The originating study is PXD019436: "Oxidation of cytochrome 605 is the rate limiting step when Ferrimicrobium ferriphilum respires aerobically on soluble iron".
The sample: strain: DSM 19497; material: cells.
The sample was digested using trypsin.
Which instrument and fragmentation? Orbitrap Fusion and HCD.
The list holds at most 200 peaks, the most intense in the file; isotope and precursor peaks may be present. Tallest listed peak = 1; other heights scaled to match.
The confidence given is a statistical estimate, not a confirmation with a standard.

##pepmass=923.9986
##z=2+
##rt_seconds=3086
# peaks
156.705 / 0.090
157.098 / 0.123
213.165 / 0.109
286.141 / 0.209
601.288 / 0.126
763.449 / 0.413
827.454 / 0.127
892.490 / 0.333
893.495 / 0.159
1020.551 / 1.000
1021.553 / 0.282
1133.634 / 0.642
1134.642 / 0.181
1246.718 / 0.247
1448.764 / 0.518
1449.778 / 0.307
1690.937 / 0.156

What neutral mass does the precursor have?
In daltons, 1845.983, from (m/z − 1.00728) × 2.

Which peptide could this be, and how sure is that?
#1 GVELSDLIQEGTFGLIR | 99%

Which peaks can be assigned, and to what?
157.098 [b2], 286.141 [b3], 601.288 [b6], 763.449 [y7], 827.454 [b8], 892.490 [y8], 893.495 [y8+i], 1020.551 [y9], 1021.553 [y9+i], 1133.634 [y10], 1134.642 [y10+i], 1246.718 [y11]

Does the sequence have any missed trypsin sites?
No missed sites.

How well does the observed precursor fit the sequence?
Referenced to the computed m/z of 923.9991, the error is -0.5 ppm.

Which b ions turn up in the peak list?
b2, b3, b6 and b8.

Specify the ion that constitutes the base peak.
m/z 1020.551 is assigned as y9, that is, the last 9 residues (QEGTFGLIR), charge 1+.